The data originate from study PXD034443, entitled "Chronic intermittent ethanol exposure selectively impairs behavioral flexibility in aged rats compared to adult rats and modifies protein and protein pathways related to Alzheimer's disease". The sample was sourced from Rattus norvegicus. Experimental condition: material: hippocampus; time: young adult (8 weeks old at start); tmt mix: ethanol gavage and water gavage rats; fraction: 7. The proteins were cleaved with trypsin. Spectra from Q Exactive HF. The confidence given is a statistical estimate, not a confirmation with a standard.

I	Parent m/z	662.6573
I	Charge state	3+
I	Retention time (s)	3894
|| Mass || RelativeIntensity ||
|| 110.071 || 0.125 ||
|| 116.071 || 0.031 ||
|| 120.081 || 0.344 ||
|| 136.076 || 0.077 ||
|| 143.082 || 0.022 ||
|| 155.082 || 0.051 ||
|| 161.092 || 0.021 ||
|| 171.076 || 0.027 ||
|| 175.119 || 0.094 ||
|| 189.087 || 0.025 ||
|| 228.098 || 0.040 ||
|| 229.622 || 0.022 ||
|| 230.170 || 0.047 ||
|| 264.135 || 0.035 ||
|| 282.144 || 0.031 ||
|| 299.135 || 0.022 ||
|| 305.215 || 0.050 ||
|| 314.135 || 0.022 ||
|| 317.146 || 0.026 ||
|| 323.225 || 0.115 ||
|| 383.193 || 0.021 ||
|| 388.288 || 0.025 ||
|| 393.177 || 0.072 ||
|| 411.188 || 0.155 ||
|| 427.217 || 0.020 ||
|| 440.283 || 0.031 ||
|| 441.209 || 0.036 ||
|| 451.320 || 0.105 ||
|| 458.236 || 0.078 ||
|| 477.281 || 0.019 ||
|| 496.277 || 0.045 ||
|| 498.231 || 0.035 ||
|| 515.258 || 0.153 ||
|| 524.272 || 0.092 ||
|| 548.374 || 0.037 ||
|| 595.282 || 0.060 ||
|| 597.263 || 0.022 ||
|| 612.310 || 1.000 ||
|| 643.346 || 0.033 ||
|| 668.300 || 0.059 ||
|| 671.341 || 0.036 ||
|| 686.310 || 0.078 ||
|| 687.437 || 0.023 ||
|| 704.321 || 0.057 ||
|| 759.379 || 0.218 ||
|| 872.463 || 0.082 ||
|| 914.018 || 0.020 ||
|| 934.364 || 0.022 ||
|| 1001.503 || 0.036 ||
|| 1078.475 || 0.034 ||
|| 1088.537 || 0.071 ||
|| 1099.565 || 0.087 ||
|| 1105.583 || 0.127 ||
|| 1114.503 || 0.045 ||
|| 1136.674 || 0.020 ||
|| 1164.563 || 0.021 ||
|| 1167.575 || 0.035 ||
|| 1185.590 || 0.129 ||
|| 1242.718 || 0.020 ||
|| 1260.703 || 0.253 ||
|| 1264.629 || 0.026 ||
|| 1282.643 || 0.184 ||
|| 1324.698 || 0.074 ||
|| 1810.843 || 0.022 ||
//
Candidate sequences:
1. STGASTAGAPPSELFPGPGER | 0.99
Modified residues: none
Backbone bonds with an ion: 12 of 20
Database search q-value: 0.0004
Annotation:
120.081: imm. F
155.082: internal PG
161.092: a2
171.076: b2-18
175.119: y1
189.087: b2
228.098: b3-18
229.622: y4^2+
264.135: internal PPS-18
282.144: internal PPS
299.135: b4-18
314.135: internal PSE
317.146: b4
411.188: internal PPSE
427.217: internal PSEL
441.209: y4-17
458.236: y4
498.231: y5-17
515.258: y5
524.272: internal PPSEL
595.282: y6-17
612.310: y6
671.341: internal PPSELF
686.310: b9-18
704.321: b9
759.379: y7
872.463: y8
1001.503: y9
1088.537: y10
1114.503: b13
1167.575: y11-18
1185.590: y11
1264.629: y12-18
1282.643: y12